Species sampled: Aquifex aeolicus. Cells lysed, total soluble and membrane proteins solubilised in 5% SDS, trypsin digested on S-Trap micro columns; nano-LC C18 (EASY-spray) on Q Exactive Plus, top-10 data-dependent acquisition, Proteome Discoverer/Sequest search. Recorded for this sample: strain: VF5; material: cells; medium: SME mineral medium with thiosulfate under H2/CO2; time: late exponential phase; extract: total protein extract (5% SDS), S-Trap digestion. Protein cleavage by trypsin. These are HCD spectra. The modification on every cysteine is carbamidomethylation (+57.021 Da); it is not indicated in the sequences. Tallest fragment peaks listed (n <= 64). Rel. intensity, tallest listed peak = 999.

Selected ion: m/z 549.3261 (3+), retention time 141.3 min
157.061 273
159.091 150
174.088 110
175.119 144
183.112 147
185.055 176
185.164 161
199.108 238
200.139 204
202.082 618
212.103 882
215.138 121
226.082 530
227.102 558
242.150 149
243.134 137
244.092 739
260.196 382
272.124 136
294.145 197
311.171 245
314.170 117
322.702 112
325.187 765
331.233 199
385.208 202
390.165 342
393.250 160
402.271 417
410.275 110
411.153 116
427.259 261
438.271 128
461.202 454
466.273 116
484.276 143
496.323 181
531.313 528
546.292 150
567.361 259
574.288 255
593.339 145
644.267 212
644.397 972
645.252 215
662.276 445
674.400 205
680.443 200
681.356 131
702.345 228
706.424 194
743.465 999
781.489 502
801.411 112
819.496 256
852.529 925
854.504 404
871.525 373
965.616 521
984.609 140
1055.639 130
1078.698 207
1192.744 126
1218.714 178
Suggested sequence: ENIPNLLATLAHVIK
Match confidence: near certain, 99%
Precursor mass error: +0.1 ppm
Explained intensity: 29%
Bonds covered: 10 of 14
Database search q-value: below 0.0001
Source protein: KaiC domain-containing protein (aq_204, O66582)
Organism: Aquifex aeolicus
Measured neutral mass: 1644.956 Da
Residues whose order the peaks leave open: E1-N2, I3-P4, H12-V13, I14-K15
Peak assignments:
157.061 273 ?
159.091 150 ?
174.088 110 ?
175.119 144 ?
183.112 147 ?
185.055 176 ?
185.164 161 ?
199.108 238 ?
200.139 204 ?
202.082 618 ?
212.103 882 ?
215.138 121 ?
226.082 530 b2-H2O
227.102 558 ?
242.150 149 ?
243.134 137 ?
244.092 739 b2
260.196 382 y2
272.124 136 ?
294.145 197 ?
311.171 245 ?
314.170 117 ?
322.702 112 ?
325.187 765 NIP internal
331.233 199 ?
385.208 202 ?
390.165 342 ?
393.250 160 ?
402.271 417 ?
410.275 110 ?
411.153 116 ?
427.259 261 ?
438.271 128 IPNL internal
461.202 454 ?
466.273 116 ?
484.276 143 ?
496.323 181 y4
531.313 528 ?
546.292 150 ?
567.361 259 y5
574.288 255 ?
593.339 145 ?
644.267 212 ?
644.397 972 ?
645.252 215 ?
662.276 445 ?
674.400 205 ?
680.443 200 y6
681.356 131 b6
702.345 228 ?
706.424 194 ?
743.465 999 ?
781.489 502 y7
801.411 112 ?
819.496 256 ?
852.529 925 y8
854.504 404 ?
871.525 373 ?
965.616 521 y9
984.609 140 ?
1055.639 130 ?
1078.698 207 y10
1192.744 126 y11
1218.714 178 ?
Probably mixed in: SNPEYALQVLEAALK [z=3] - b2 202.082, y3 331.233, y4 402.271, y5 531.313, y6 644.397, b6 662.276, y7 743.465, y8 871.525, y9 984.609, y10 1055.639, y11 1218.714